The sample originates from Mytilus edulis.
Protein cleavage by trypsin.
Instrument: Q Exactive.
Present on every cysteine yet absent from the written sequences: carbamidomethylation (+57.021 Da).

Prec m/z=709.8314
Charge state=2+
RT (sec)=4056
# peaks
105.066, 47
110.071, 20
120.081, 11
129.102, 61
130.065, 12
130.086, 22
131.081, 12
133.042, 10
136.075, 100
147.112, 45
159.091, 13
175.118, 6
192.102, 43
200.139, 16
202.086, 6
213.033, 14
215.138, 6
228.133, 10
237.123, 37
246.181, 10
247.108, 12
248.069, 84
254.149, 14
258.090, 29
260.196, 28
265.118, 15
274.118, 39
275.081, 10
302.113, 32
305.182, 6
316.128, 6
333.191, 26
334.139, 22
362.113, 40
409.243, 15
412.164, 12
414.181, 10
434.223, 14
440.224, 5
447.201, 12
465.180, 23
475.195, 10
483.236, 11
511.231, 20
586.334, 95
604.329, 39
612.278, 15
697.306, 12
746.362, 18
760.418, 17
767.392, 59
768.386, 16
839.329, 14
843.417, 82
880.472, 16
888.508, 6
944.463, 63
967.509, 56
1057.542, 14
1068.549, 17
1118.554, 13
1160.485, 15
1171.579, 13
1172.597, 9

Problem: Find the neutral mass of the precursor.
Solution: A neutral mass of 1417.648 Da follows from (m/z − 1.00728) × 2.

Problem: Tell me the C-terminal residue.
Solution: Lysine [K].

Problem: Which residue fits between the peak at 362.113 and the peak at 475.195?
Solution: The separation is 113.082, consistent with leucine or isoleucine (L/I) at residue mass 113.084.

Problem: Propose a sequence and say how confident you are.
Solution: SCNITPCPGVWK
Conf.: firm, 99%

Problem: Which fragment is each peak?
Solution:
* 586.334 = y5
* 248.069 = b2
* 843.417 = y7
* 944.463 = y8
* 129.102 = y1-H2O
* 147.112 = y1
* 362.113 = b3
* 333.191 = y2
* 130.086 = y1-NH3
* 511.231 = internal-PCPGV
* 746.362 = y6
* 254.149 = internal-PGV
* 1057.542 = y9
* 159.091 = imm W
* 1171.579 = y10
* 412.164 = internal-PCPG
* 697.306 = internal-PCPGVW
* 447.201 = a4
* 133.042 = imm C(cam)
* 414.181 = internal-CPGV
* 475.195 = b4
* 440.224 = internal-PGVW